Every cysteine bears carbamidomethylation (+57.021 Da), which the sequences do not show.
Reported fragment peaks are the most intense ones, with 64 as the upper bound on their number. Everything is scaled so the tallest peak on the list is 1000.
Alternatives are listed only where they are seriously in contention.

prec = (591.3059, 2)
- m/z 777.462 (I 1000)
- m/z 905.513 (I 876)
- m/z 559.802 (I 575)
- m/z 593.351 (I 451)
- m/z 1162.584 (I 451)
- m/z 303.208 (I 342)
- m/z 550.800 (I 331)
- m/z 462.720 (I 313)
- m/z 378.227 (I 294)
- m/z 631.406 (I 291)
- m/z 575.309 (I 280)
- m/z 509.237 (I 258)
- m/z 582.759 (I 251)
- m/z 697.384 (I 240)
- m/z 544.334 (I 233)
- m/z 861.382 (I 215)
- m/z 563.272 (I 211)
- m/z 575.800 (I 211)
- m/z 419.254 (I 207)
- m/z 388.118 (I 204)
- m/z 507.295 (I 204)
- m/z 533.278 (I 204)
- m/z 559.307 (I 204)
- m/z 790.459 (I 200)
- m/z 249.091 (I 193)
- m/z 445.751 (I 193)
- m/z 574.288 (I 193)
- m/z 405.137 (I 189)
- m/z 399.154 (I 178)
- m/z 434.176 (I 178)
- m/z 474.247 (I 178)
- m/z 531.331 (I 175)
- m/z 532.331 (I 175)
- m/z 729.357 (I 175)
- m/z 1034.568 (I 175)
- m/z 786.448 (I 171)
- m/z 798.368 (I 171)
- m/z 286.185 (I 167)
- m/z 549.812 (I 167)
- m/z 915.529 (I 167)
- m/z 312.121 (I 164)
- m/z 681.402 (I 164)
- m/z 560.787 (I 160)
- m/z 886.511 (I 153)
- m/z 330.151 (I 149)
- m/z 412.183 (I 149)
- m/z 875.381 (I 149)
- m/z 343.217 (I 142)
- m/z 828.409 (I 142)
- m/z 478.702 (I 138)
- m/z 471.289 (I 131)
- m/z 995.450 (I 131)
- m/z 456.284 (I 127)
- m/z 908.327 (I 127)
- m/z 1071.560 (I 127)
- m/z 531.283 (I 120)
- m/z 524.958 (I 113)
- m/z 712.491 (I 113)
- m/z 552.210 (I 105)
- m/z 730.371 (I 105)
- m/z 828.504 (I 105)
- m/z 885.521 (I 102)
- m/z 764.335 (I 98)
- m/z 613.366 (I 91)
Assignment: M[Oxidation]EQFVLDKR [99%]
Chemical formula: C51H84N14O16S; Calculated monoisotopic mass: 1180.5910 Da; Error: +5.2 ppm; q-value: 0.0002; Source protein: HIT domain-containing protein (BruAb1_0035, Q57FX9); Location: 1-9; Precursor neutral mass: 1180.597 Da
Identified fragments:
m/z 777.462: y6
m/z 905.513: y7
m/z 303.208: y2
m/z 861.382: b7-H2O
m/z 388.118: b3-NH3
m/z 249.091: a2
m/z 405.137: b3
m/z 531.331: y4
m/z 1034.568: y8
m/z 286.185: y2-NH3
m/z 552.210: b4
m/z 613.366: y5-NH3

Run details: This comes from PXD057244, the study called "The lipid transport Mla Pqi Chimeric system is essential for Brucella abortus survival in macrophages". Sample organism: Brucella abortus. Recorded for this sample: material: cell lysate; extract: Strep-tag affinity pull-down of MpcA (MagStrep XT beads). The digestion used trypsin. Data acquired on timsTOF Pro.